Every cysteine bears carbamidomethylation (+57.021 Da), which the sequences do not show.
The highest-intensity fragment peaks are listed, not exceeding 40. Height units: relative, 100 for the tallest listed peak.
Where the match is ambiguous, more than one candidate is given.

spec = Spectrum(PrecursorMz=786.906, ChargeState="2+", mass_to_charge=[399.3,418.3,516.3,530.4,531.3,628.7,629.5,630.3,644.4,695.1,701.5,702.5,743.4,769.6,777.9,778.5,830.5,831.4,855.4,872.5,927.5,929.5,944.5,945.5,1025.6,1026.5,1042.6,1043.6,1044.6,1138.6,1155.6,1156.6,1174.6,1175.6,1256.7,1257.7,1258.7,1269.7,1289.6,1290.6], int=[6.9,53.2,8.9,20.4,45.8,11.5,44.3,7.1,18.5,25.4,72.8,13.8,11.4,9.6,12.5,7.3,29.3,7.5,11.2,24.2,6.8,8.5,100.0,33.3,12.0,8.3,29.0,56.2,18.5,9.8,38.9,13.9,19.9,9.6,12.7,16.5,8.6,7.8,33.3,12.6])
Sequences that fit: {"IAVDMVNEGLINER": 0.99}
Theoretical neutral mass: 1571.7977 Da
Share of listed intensity explained: 89%
Cleavages seen: 11 of 13
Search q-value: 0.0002
Source protein: Pyruvate, phosphate dikinase (KP509_21G000900, A0A8T2S8S2)
Residues: 433-446
Species: Ceratopteris richardii
Measured neutral mass: 1571.797 Da
Fragment assignments: y3 418.3, y4 531.3, y5 644.4, y6 701.5, y7 830.5, y8 944.5, y9 1043.6, y10 1174.6, y11 1289.6, y12++ 695.1, b4 399.3, b5 530.4, b6 629.5, b7 743.4, b8 872.5, b9 929.5, b10 1042.6, b11 1155.6, b12 1269.7, y8-NH3 927.5, b8-NH3 855.4, b11-NH3 1138.6, b10-NH3 or y9-H2O 1025.6, parent-H2O++ 777.9, b6 M+1 630.3, y6 M+1 702.5, y7 M+1 831.4, y8 M+1 945.5, y9 M+1 1044.6, y10 M+1 1175.6, y11 M+1 1290.6

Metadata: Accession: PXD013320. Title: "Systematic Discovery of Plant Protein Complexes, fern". The sample derives from Ceratopteris richardii. Experimental condition: run type: fraction series; material: frond extract; extract: native extract, size exclusion chromatography. The proteins were cleaved with trypsin. Note that the instrument was Orbitrap Fusion. Fragment tolerance: 0.5 m/z.